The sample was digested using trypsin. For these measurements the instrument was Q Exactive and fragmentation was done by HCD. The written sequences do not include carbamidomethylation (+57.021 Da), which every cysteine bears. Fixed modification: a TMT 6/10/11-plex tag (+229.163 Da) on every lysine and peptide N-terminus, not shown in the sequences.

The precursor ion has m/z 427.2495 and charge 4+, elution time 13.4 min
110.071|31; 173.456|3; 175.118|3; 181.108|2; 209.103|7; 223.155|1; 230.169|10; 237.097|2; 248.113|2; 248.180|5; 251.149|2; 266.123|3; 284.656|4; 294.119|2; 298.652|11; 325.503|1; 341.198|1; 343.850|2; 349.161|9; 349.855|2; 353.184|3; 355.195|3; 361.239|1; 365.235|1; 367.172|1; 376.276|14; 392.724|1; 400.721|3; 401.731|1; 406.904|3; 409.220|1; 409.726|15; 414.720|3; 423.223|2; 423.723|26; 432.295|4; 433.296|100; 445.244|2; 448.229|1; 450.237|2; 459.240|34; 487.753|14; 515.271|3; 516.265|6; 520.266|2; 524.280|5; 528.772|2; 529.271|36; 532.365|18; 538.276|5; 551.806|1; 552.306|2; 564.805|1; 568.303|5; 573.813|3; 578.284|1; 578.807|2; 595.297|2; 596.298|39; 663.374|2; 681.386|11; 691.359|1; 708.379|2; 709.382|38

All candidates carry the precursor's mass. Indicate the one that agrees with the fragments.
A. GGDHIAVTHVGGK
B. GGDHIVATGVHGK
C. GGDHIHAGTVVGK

C

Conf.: 0.99
Peak annotations:
433.296,y2
596.298,b4
709.382,b5
529.271,b9-H2O++
459.240,b3
110.071,imm H
423.723,b6++
532.365,y3
376.276,y1
487.753,b8++
681.386,a5
298.652,b4++
230.169,tag ion
209.103,internal-HA
538.276,b9++
568.303,a4
414.720,b6-H2O++
355.195,b5++
266.123,internal-HAG
181.108,internal-HA-CO
251.149,internal-HI
578.807,b10-H2O++
450.237,b7-H2O++
367.172,internal-HAGT
325.503,b8+++
578.284,b4-H2O
223.155,internal-HI-CO